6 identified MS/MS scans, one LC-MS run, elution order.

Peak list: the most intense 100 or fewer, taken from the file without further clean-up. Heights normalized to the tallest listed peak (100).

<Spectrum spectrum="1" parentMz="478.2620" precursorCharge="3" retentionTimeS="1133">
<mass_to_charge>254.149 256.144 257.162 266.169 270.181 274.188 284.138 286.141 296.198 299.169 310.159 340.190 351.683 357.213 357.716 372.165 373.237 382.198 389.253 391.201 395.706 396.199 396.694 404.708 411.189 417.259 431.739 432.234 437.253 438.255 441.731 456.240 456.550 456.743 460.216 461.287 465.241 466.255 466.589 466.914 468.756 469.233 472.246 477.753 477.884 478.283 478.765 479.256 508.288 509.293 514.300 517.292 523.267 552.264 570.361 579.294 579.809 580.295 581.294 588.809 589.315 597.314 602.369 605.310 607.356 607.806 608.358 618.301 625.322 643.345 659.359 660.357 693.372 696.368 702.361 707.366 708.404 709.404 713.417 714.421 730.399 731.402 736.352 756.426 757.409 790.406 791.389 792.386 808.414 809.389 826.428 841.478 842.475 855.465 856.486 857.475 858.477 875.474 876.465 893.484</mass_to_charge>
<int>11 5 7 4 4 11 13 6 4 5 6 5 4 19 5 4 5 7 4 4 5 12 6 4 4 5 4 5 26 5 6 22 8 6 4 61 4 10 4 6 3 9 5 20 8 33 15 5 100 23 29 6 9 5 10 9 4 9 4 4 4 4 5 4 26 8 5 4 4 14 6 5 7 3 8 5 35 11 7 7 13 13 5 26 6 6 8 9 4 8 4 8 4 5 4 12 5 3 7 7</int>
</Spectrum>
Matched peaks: 274.188 -> y2 | 437.253 -> y3 | 508.288 -> y4 | 607.356 -> y5 | 708.404 -> y6 | 893.484 -> y8 | 588.809 -> y10^2 | 257.162 -> b2 | 597.314 -> b5 | 826.428 -> b7 | 875.474 -> y8-H2O | 876.465 -> y8-NH3 | 579.809 -> y10-H2O^2 | 523.267 -> b4-NH3 | 707.366 -> b6-H2O | 808.414 -> b7-H2O | 809.389 -> b7-NH3 | 404.708 -> b7-H2O^2 | 372.165 -> internal WGQ | 438.255 -> y3 13C | 509.293 -> y4 13C | 589.315 -> y10^2 13C | 608.358 -> y5 13C | 709.404 -> y6 13C
ID: QKPWGQTVAYVR
Estimated confidence: 99%
Lower-ranked matches: n/a
Bonds covered: 8 of 11
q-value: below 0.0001
Probable second peptide in the scan: VTLEPLER/2 at m/z 478.77, with 514.300 -> y4 | 643.345 -> y5 | 756.426 -> y6 | 857.475 -> y7

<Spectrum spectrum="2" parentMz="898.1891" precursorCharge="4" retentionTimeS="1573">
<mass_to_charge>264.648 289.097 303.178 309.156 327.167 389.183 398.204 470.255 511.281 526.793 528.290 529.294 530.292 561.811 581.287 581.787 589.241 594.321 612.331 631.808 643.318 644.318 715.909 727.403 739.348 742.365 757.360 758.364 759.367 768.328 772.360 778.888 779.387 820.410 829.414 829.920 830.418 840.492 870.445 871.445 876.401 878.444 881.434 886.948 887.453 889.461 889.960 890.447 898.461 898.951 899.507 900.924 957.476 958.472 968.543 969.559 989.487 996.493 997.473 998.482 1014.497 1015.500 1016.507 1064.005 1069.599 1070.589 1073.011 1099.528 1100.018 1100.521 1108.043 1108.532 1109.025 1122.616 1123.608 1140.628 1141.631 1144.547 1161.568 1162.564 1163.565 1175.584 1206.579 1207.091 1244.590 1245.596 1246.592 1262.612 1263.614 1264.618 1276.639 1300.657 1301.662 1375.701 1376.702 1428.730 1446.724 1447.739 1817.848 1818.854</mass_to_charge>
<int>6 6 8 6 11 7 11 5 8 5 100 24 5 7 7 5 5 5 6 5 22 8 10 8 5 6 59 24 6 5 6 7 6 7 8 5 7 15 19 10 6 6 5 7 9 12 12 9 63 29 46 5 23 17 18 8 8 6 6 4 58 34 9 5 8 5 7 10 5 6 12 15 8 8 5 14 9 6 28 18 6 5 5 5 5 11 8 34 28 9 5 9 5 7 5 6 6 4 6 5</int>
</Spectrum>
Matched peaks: 303.178 -> y2 | 528.290 -> y4 | 264.648 -> y4^2 | 643.318 -> y5 | 757.360 -> y6 | 870.445 -> y7 | 957.476 -> y8 | 1014.497 -> y9 | 1161.568 -> y10 | 581.287 -> y10^2 | 1262.612 -> y11 | 631.808 -> y11^2 | 1375.701 -> y12 | 1446.724 -> y13 | 886.948 -> y16^2 | 470.255 -> b4 | 727.403 -> b6 | 840.492 -> b7 | 968.543 -> b8 | 1069.599 -> b9 | 1140.628 -> b10 | 1300.657 -> b11 | 1428.730 -> b12 | 778.888 -> b13^2 | 829.414 -> b14^2 | 1817.848 -> b15 | 1108.043 -> b19^2 | 739.348 -> y6-H2O | 996.493 -> y9-H2O | 997.473 -> y9-NH3 | 1144.547 -> y10-NH3 | 1244.590 -> y11-H2O | 1245.596 -> y11-NH3 | 878.444 -> y16-NH3^2 | 1073.011 -> y19-NH3^2 | 526.793 -> b9-NH3^2 | 1122.616 -> b10-H2O | 561.811 -> b10-H2O^2 | 820.410 -> b14-H2O^2 | 900.924 -> b15-NH3^2 | 1064.005 -> b18-NH3^2 | 1099.528 -> b19-NH3^2 | 1206.579 -> b21-NH3^2 | 289.097 -> internal C[+57.0215]Q | 309.156 -> internal PTQ-H2O | 327.167 -> internal PTQ | 398.204 -> internal PTQA | 612.331 -> internal PTQAIT | 529.294 -> y4 13C | 581.787 -> y10^2 13C | 644.318 -> y5 13C | 758.364 -> y6 13C | 759.367 -> y6 13C2 | 779.387 -> b13^2 13C | 829.920 -> b14^2 13C | 830.418 -> b14^2 13C2 | 871.445 -> y7 13C | 887.453 -> y16^2 13C | 958.472 -> y8 13C | 998.482 -> y9-NH3 13C | 1015.500 -> y9 13C | 1016.507 -> y9 13C2 | 1141.631 -> b10 13C | 1162.564 -> y10 13C | 1163.565 -> y10 13C2 | 1207.091 -> b21-NH3^2 13C | 1246.592 -> y11-NH3 13C | 1263.614 -> y11 13C | 1264.618 -> y11 13C2 | 1301.662 -> b11 13C | 1376.702 -> y12 13C | 1447.739 -> y13 13C | 1818.854 -> b15 13C
ID: LINEKELQTAC[+57.0215]QQTC[+57.0215]PTQAITFGSLNDPQQR
Estimated confidence: 99%
Lower-ranked matches: n/a
Bonds covered: 22 of 30
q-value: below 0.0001

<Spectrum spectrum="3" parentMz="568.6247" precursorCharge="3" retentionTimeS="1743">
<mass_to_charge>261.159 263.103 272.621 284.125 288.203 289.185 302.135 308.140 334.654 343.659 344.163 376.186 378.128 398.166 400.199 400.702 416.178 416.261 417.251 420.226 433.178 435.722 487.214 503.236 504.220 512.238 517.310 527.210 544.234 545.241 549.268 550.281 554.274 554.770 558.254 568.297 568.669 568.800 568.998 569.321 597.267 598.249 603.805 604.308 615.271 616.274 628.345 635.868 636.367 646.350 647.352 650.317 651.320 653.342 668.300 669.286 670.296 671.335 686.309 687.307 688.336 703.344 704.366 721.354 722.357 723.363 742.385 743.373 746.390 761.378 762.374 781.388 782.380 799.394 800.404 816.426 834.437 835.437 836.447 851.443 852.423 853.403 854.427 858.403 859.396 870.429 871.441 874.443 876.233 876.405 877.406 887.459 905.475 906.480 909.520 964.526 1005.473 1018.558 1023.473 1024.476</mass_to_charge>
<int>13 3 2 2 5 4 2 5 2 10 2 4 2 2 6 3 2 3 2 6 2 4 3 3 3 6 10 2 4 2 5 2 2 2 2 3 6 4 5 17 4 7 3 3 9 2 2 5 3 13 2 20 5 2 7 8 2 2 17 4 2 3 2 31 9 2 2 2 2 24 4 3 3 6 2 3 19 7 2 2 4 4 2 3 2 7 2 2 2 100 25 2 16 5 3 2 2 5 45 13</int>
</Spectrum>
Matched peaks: 289.185 -> y3 | 420.226 -> y4 | 549.268 -> y5 | 650.317 -> y6 | 721.354 -> y7 | 834.437 -> y8 | 905.475 -> y9 | 1018.558 -> y10 | 416.178 -> b4 | 544.234 -> b5 | 615.271 -> b6 | 686.309 -> b7 | 799.394 -> b8 | 870.429 -> b9 | 703.344 -> y7-H2O | 816.426 -> y8-H2O | 887.459 -> y9-H2O | 284.125 -> b3-NH3 | 398.166 -> b4-H2O | 527.210 -> b5-NH3 | 597.267 -> b6-H2O | 598.249 -> b6-NH3 | 668.300 -> b7-H2O | 669.286 -> b7-NH3 | 781.388 -> b8-H2O | 852.423 -> b9-H2O | 853.403 -> b9-NH3 | 302.135 -> internal ATE | 433.178 -> internal ATEM | 545.241 -> b5 13C | 616.274 -> b6 13C | 651.320 -> y6 13C | 687.307 -> b7 13C | 722.357 -> y7 13C | 723.363 -> y7 13C2 | 800.404 -> b8 13C | 835.437 -> y8 13C | 836.447 -> y8 13C2 | 906.480 -> y9 13C
ID: QATDQAALALATEMAAK
Estimated confidence: 99%
Lower-ranked matches: n/a
Bonds covered: 11 of 16
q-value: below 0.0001

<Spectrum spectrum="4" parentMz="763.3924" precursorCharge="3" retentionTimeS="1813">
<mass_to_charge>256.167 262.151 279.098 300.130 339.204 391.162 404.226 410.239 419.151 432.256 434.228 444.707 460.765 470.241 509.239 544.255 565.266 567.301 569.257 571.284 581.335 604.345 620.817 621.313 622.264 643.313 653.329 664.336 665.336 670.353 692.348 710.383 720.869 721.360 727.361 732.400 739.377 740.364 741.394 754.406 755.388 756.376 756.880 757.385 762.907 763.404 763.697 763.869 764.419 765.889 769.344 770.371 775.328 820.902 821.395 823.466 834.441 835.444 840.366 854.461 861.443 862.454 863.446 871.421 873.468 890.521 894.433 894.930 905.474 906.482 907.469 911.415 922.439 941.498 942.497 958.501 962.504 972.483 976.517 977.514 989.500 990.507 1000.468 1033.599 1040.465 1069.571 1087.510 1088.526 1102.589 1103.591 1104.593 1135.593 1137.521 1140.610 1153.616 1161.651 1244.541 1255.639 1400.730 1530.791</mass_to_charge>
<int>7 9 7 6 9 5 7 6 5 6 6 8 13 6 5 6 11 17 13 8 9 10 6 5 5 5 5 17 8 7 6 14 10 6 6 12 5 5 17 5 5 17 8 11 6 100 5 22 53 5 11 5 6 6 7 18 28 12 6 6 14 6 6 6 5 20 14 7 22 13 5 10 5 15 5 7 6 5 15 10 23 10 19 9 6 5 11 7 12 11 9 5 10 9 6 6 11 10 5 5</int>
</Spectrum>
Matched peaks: 262.151 -> y2 | 432.256 -> y4 | 604.345 -> y6 | 732.400 -> y7 | 861.443 -> y8 | 989.500 -> y9 | 1102.589 -> y10 | 1400.730 -> y13 | 300.130 -> b3 | 775.328 -> b8 | 1087.510 -> b11 | 972.483 -> y9-NH3 | 862.454 -> y8 13C | 990.507 -> y9 13C | 1103.591 -> y10 13C | 1104.593 -> y10 13C2
ID: NNASSTEAIQAVIQEQTAAVSR
Estimated confidence: 90%
Lower-ranked matches: n/a
Bonds covered: 11 of 21
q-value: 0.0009
Probable second peptide in the scan: GVVTAGNASPLTDGAAAAVVMSEAK/3 at m/z 763.06, with 256.167 -> b3 | 434.228 -> y4 | 565.266 -> y5 | 664.336 -> y6 | 670.353 -> b8 | 757.385 -> b9 | 763.404 -> y7 | 834.441 -> y8 | 905.474 -> y9 | 976.517 -> y10 | 1530.791 -> y16

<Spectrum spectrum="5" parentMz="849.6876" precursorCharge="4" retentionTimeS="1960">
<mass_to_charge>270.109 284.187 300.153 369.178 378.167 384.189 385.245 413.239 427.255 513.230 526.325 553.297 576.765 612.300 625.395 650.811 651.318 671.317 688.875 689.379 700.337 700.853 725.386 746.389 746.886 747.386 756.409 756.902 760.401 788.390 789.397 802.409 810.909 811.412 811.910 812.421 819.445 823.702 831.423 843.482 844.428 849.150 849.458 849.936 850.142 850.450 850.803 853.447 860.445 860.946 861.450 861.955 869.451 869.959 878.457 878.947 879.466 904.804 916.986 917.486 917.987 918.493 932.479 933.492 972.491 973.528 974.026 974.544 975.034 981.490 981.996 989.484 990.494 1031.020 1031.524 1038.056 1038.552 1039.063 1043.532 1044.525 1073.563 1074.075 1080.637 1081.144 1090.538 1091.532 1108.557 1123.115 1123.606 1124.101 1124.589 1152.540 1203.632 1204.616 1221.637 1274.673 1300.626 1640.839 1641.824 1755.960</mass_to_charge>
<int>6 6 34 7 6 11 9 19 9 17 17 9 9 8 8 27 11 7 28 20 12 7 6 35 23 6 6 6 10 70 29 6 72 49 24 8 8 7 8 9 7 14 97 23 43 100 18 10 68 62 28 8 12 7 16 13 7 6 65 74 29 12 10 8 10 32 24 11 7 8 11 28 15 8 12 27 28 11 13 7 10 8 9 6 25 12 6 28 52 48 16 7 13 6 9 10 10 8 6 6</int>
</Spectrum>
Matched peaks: 831.423 -> y8 | 932.479 -> y9 | 989.484 -> y10 | 1090.538 -> y11 | 1203.632 -> y12 | 1274.673 -> y13 | 1755.960 -> y18 | 878.457 -> y18^2 | 788.390 -> b8 | 972.491 -> b10 | 1043.532 -> b11 | 1300.626 -> b13 | 650.811 -> b13^2 | 700.337 -> b14^2 | 1640.839 -> b16 | 869.451 -> b17^2 | 671.317 -> b7-H2O | 860.445 -> b17-H2O^2 | 760.401 -> a8 | 270.109 -> internal PGD | 369.178 -> internal PGDV | 384.189 -> internal PSAQ | 612.300 -> internal PSAQEV | 651.318 -> b13^2 13C | 789.397 -> b8 13C | 860.946 -> b17-H2O^2 13C | 861.450 -> b17-H2O^2 13C2 | 861.955 -> b17-H2O^2 13C3 | 869.959 -> b17^2 13C | 990.494 -> y10 13C | 1091.532 -> y11 13C
ID: RGDSSVSVPSAQEVLQPGDVLALTGTQDAVEAAK
Estimated confidence: 99%
Lower-ranked matches: n/a
Bonds covered: 13 of 33
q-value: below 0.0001

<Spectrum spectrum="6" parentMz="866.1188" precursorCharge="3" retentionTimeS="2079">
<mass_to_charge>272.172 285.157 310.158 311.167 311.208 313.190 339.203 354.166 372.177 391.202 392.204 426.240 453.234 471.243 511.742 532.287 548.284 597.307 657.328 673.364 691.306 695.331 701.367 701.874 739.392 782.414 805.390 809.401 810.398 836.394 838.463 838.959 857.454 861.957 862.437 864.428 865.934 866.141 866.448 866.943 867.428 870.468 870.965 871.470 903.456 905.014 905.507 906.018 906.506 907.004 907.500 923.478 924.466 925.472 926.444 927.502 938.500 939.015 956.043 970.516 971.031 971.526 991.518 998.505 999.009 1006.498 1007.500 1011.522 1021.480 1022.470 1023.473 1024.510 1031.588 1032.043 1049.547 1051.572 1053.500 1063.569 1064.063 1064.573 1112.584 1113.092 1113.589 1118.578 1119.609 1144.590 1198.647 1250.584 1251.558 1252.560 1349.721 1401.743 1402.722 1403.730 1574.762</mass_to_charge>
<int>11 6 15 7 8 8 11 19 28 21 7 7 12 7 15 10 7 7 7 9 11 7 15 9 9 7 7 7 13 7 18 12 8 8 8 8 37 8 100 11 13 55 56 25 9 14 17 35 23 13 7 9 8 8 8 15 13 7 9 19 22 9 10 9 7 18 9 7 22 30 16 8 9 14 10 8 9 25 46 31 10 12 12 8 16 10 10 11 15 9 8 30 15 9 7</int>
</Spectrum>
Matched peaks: 391.202 -> y3 | 1401.743 -> y12 | 701.367 -> y12^2 | 870.468 -> y16^2 | 970.516 -> y18^2 | 1063.569 -> y19^2 | 372.177 -> b3 | 471.243 -> b4 | 657.328 -> b5 | 857.454 -> b7 | 1011.522 -> b9 | 861.957 -> y16-NH3^2 | 354.166 -> b3-H2O | 453.234 -> b4-H2O | 339.203 -> internal LPGA | 392.204 -> y3 13C | 701.874 -> y12^2 13C | 870.965 -> y16^2 13C | 871.470 -> y16^2 13C2 | 1064.063 -> y19^2 13C | 1064.573 -> y19^2 13C2
ID: EIEVWSLPGAIPEKIEVDVTPM[+15.9949]K
Estimated confidence: 90%
Lower-ranked matches: n/a
Bonds covered: 7 of 22
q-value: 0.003

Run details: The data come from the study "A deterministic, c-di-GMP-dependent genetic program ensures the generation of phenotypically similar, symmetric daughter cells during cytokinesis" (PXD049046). Sample: Myxococcus xanthus. Digestion protease: trypsin. These are HCD spectra acquired on Orbitrap Exploris 480.